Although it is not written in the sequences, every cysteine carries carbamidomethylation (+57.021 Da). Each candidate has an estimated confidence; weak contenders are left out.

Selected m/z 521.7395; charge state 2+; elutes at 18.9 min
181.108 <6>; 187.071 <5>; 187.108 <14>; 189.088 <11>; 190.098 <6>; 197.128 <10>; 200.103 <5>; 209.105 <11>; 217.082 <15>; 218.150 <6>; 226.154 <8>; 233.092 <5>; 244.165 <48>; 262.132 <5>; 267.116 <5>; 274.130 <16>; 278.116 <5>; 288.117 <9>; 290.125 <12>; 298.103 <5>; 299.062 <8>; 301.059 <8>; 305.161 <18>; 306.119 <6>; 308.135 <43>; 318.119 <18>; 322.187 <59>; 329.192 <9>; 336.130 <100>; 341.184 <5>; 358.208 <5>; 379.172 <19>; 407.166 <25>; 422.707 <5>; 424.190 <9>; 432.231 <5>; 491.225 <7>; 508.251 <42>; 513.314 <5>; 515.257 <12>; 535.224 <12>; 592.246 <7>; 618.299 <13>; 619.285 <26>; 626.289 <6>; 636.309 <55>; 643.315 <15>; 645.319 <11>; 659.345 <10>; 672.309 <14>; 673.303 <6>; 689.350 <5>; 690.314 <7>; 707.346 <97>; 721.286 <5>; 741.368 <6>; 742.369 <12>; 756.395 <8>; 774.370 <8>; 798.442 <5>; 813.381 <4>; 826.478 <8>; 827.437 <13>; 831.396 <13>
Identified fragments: b3 (336.130) | y6 (707.346) | y2 (322.187) | y5 (636.309) | a3 (308.135) | y4 (508.251) | y5-NH3 (619.285) | b4 (407.166) | a4 (379.172) | b3-H2O (318.119) | y2-NH3 (305.161) | y5-H2O (618.299) | b5 (535.224) | int. HA (209.105) | b6-NH3++ (288.117) | y6-NH3 (690.314) | y4-NH3 (491.225) | b6 (592.246) | int. HA-CO (181.108) | y7++ (422.707) | int. GE (187.071) | b7 (721.286) | int. AQ (200.103)
Proposed peptides:
- [Gln->pyro-Glu]-QSHAQGEFR, confident, 99%
PTMs: cyclisation to pyroglutamate on the N-terminus; Chemical formula: C44H63N15O15; Calculated mass: 1041.4628 Da; Bonds covered: 6 of 8; Species: Leishmania mexicana; Residues the ladder does not order: Q1-S2, F8-R9

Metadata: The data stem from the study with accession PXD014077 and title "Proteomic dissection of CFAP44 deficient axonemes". Source organism: Leishmania mexicana MHOM/GT/2001/U1103. The study asks how loss of the axonemal protein CFAP44 changes the protein composition of the Leishmania mexicana flagellar axoneme. Flagellar skeletons were purified from CFAP44 knockout promastigotes and the parental Cas9 T7 line and compared by label-free quantitative proteomics. Experimental condition: strain: MHOM/GT/2001/U1103 Cas9 T7; material: flagellar skeletons (axonemes) of promastigotes; genotype: parental (Cas9 T7); extract: detergent- and salt-insoluble flagellar skeleton fraction. Protease for the digest: trypsin. Data were collected with HCD fragmentation on Q Exactive.